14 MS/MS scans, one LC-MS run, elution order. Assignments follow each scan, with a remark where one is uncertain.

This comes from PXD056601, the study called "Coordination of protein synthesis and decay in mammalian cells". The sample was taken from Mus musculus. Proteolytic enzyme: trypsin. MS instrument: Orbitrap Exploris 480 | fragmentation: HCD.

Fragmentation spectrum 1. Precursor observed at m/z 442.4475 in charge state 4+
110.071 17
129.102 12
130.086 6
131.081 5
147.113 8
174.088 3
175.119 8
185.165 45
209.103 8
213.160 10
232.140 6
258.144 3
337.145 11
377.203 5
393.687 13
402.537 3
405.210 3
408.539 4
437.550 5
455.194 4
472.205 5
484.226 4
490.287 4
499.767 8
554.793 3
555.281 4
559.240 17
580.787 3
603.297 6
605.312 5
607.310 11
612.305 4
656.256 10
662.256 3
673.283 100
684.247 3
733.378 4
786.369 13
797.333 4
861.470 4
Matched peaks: [(110.071, "imm. H"), (174.088, "y3++"), (175.119, "y1"), (209.103, "b2"), (232.140, "y2"), (484.226, "y4")]
Top hit: AHDN[+0.9840]QSGLAHHNHDGR (confidence 0.20); or AHDNQ[+0.9840]SGLAHHNHDGR (confidence 0.20); or AHDNQSGLAHHN[+0.9840]HDGR (confidence 0.15); or other (confidence 0.45)
Localization is not certain.

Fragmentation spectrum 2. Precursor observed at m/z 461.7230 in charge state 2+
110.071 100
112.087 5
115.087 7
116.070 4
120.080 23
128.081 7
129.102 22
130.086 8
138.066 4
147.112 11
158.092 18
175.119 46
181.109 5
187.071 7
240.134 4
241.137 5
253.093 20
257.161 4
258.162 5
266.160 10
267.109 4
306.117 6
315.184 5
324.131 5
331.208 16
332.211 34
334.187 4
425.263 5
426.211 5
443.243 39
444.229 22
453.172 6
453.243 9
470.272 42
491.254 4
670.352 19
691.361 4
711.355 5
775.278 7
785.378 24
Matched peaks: [(110.071, "imm. H"), (112.087, "imm. R-NH3"), (158.092, "y1-NH3"), (175.119, "y1"), (187.071, "int(DA)"), (253.093, "b2"), (306.117, "b3-H2O"), (324.131, "b3"), (453.172, "b4"), (453.243, "y4-NH3"), (470.272, "y4"), (670.352, "y6"), (785.378, "y7")]
Top hit: HDAEPPTR (confidence 0.99)
Mass error: +1.1 ppm; Explained intensity: 53%

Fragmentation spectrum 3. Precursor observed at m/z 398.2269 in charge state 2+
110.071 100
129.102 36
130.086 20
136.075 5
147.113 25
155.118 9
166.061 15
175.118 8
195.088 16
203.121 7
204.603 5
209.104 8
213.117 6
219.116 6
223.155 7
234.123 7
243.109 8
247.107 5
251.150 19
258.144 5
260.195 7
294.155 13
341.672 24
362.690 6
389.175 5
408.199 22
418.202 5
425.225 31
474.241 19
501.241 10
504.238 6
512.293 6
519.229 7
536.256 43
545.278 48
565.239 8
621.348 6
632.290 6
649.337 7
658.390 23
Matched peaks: [(110.071, "imm. H"), (129.102, "y1-H2O"), (130.086, "y1-NH3"), (147.113, "y1"), (195.088, "b2"), (204.603, "b4++"), (243.109, "int(NQ)"), (260.195, "y2"), (294.155, "b3"), (408.199, "b4"), (519.229, "b5-NH3"), (536.256, "b5"), (621.348, "a6"), (649.337, "b6"), (658.390, "y6")]
Top hit: HGVNQLK (confidence 0.99)
Mass error: -0.8 ppm; Explained intensity: 55%

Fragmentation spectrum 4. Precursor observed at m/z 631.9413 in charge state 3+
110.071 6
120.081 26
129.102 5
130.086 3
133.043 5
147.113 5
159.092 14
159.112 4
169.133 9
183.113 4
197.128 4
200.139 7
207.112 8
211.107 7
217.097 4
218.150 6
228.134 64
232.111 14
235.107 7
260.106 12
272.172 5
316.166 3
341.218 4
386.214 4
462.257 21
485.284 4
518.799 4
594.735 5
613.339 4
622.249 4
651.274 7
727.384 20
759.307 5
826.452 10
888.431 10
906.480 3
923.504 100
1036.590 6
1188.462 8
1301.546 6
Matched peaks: [(110.071, "imm. H"), (120.081, "imm. F"), (129.102, "y1-H2O"), (130.086, "y1-NH3"), (133.043, "imm. C(cam)"), (147.113, "y1"), (200.139, "y2-H2O"), (207.112, "a2"), (217.097, "b2-H2O"), (218.150, "y2"), (235.107, "b2"), (316.166, "b3-H2O"), (594.735, "y10++"), (622.249, "y5"), (651.274, "y11++"), (759.307, "y6"), (1188.462, "y10"), (1301.546, "y11")]
Top hit: FSVC[+57.0215]VLGDQ[+0.9840]QHC[+57.0215]DEAK (confidence 0.50); or FSVC[+57.0215]VLGDQQ[+0.9840]HC[+57.0215]DEAK (confidence 0.40)
Localization is not certain.

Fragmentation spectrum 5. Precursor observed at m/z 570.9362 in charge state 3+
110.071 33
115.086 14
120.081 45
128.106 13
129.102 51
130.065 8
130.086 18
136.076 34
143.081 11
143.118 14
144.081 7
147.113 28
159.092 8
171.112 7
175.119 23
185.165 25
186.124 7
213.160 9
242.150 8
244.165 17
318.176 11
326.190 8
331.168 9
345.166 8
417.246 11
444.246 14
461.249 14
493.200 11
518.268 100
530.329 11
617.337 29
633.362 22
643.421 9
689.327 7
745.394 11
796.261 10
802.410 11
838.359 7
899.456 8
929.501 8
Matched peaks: [(175.119, "y1"), (185.165, "a2"), (213.160, "b2"), (461.249, "y5"), (518.268, "y6"), (617.337, "y7"), (745.394, "y8"), (838.359, "b8")]
Top hit: VIGLSSDLQQVGGASAR with an iron(III) ion in place of three protons (+52.911 Da); the site is not settled (confidence 0.40); or other (confidence 0.60)

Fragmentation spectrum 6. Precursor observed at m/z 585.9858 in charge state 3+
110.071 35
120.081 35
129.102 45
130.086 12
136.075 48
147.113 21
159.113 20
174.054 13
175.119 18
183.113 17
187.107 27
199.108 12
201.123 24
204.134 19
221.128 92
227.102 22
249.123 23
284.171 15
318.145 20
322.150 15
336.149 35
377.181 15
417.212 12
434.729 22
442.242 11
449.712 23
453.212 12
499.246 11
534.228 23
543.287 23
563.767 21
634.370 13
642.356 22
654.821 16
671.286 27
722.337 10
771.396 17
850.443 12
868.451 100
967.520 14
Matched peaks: [(110.071, "imm. H"), (120.081, "imm. F"), (129.102, "y1-H2O"), (130.086, "y1-NH3"), (147.113, "y1"), (159.113, "y3++"), (187.107, "y2-NH3"), (204.134, "y2"), (336.149, "b5++"), (449.712, "b7++"), (499.246, "b8++"), (534.228, "b4"), (563.767, "b9++"), (654.821, "b11-H2O++"), (671.286, "b5")]
Top hit: RDFN[+0.9840]HINVELSLLGK (confidence 0.90)
Mass error: +2.3 ppm; Explained intensity: 38%

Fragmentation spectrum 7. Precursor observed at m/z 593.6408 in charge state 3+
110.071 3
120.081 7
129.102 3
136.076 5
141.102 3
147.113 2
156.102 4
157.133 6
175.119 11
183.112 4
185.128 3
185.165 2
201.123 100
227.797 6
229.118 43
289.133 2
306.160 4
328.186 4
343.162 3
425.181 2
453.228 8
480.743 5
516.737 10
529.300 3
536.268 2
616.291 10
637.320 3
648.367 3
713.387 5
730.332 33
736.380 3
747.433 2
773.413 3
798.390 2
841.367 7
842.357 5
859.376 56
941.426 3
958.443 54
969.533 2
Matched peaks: [(157.133, "a2"), (175.119, "y1"), (185.128, "b2"), (648.367, "y6"), (747.433, "y7")]
Top hit: AIVAIENPADVSVISSR with a potassium ion in place of a proton (+37.956 Da) (unlocalised) (confidence 0.30); or other (confidence 0.70)

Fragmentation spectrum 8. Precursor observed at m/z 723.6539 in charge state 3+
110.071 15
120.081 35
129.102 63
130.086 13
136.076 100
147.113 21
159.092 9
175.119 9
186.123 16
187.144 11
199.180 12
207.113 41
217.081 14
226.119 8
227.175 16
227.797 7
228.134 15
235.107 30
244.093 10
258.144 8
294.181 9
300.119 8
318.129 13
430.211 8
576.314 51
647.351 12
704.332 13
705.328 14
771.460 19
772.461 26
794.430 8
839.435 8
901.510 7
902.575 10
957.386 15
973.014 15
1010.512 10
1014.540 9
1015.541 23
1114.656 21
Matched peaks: none made
Top hit: not identified

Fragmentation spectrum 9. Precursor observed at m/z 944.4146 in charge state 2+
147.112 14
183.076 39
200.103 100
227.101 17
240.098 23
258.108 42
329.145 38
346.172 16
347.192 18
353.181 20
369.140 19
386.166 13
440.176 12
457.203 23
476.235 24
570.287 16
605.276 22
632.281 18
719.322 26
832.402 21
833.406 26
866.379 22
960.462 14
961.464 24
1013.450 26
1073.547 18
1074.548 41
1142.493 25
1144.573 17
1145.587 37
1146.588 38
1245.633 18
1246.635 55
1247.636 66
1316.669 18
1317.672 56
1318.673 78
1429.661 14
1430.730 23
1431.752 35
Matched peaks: [(632.281, "y5"), (719.322, "y6"), (866.379, "y7"), (1013.450, "y8"), (1142.493, "y9")]
Top hit: MTPESSLEFFSPEAC[+57.0215]R (confidence 0.90)
Mass error: -1.7 ppm; Explained intensity: 10%

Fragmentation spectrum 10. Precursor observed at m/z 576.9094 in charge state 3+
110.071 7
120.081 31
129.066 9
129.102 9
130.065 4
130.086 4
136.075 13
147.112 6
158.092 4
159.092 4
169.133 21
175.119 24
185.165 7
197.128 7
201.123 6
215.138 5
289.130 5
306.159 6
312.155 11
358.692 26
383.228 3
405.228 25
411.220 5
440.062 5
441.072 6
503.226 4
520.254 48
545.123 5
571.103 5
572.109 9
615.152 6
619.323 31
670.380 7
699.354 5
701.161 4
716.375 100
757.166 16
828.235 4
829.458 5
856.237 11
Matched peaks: [(129.066, "b2"), (158.092, "y1-NH3"), (169.133, "int(PV-CO)"), (175.119, "y1"), (197.128, "int(PV)"), (201.123, "int(TV)"), (289.130, "y2-NH3"), (306.159, "y2"), (312.155, "int(PVD)"), (358.692, "y6++"), (405.228, "y3"), (411.220, "int(PVDV)"), (440.062, "b4"), (503.226, "y4-NH3"), (520.254, "y4"), (571.103, "b5"), (619.323, "y5"), (699.354, "y6-NH3"), (716.375, "y6"), (829.458, "y7")]
Top hit: GAEEMETVIPVDVMR plus an iron(III) ion in place of three protons (+52.911 Da), site not determined (confidence 0.90)

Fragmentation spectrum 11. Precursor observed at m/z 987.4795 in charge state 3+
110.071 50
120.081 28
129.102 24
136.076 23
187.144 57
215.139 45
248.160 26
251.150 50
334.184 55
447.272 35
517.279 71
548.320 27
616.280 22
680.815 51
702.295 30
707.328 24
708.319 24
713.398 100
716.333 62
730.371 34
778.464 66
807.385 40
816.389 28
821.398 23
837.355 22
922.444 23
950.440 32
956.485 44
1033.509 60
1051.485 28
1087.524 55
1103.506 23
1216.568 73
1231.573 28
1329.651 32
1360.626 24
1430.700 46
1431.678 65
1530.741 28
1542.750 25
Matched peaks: [(110.071, "imm. H"), (120.081, "imm. F"), (187.144, "int(TI-CO)"), (215.139, "int(TI)"), (251.150, "int(HL)"), (447.272, "int(PVHL)"), (517.279, "y4"), (548.320, "int(PVHLT)"), (680.815, "b12++"), (707.328, "b13-H2O++"), (713.398, "y6"), (716.333, "b13++"), (730.371, "b7"), (807.385, "b15-H2O++"), (816.389, "b15++"), (956.485, "y8"), (1051.485, "b19-NH3++"), (1087.524, "y9"), (1216.568, "y10"), (1231.573, "b11"), (1329.651, "y11"), (1360.626, "b12"), (1430.700, "y12"), (1530.741, "b14")]
Top hit: LSQTSNVDKEEEAVTIEMNEPVHLTF (confidence 0.90)
Mass error: +1.5 ppm; Explained intensity: 66%

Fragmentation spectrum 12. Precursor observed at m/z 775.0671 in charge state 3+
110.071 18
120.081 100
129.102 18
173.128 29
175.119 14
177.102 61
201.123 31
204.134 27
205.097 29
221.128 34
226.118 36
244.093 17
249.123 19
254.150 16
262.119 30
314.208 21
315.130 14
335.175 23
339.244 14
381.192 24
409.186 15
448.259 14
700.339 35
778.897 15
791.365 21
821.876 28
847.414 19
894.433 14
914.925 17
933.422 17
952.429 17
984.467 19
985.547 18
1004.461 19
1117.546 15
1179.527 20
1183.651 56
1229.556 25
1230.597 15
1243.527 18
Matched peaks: [(173.128, "a2"), (175.119, "y1"), (201.123, "b2"), (314.208, "b3"), (791.365, "y13++"), (952.429, "y7"), (1179.527, "y10-CH4SO"), (1243.527, "y10")]
Top hit: SLLLTTIPQIGSM[+15.9949]EW[+31.9898]SETLR (confidence 0.35); or other (confidence 0.65)

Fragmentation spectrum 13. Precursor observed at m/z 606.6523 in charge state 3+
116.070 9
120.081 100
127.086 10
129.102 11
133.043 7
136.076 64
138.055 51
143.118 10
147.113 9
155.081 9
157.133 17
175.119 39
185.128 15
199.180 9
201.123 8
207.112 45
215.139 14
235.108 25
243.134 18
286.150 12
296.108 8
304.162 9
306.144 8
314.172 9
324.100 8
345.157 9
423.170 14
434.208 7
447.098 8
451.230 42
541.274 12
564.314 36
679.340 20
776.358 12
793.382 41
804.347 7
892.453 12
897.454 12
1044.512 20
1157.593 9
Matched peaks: [(120.081, "imm. F"), (129.102, "y1-H2O"), (136.076, "imm. Y"), (147.113, "y1"), (201.123, "y2-NH3"), (207.112, "a2"), (235.108, "b2"), (306.144, "b3"), (314.172, "int(ALE)"), (541.274, "y5"), (1044.512, "y9"), (1157.593, "y10")]
Top hit: AYALELLFDQLHEGAK (confidence 0.90)
Mass error: -0.5 ppm; Explained intensity: 41%

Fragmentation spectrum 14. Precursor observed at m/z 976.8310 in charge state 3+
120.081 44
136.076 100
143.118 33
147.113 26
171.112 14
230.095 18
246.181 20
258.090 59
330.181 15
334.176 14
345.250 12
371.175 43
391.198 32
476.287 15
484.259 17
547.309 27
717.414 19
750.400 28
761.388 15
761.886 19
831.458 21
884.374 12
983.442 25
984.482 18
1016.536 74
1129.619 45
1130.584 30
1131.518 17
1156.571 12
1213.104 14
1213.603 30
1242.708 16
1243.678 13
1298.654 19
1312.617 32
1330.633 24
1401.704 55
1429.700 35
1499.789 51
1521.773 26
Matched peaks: [(120.081, "imm. F"), (136.076, "imm. Y"), (143.118, "a2"), (147.113, "y1"), (171.112, "b2"), (230.095, "int(PC[+57.0215]-CO)"), (246.181, "y2"), (258.090, "int(PC[+57.0215])"), (334.176, "b3"), (345.250, "y3"), (371.175, "int(PC[+57.0215]I)"), (391.198, "b4"), (484.259, "int(PC[+57.0215]IL)"), (547.309, "y5"), (717.414, "y7"), (750.400, "y14++"), (831.458, "y8"), (884.374, "b8"), (983.442, "b9"), (1016.536, "y10"), (1129.619, "y11"), (1213.104, "y22++"), (1213.603, "y22++ M+1"), (1242.708, "y12"), (1312.617, "b12-H2O"), (1330.633, "b12"), (1401.704, "a13"), (1429.700, "b13"), (1499.789, "y14")]
Top hit: GLYGINEDVFLSVPC[+57.0215]ILGQNGISDVVK and a sodium ion in place of a proton (+21.982 Da), position not fixed by the fragments (confidence 0.90)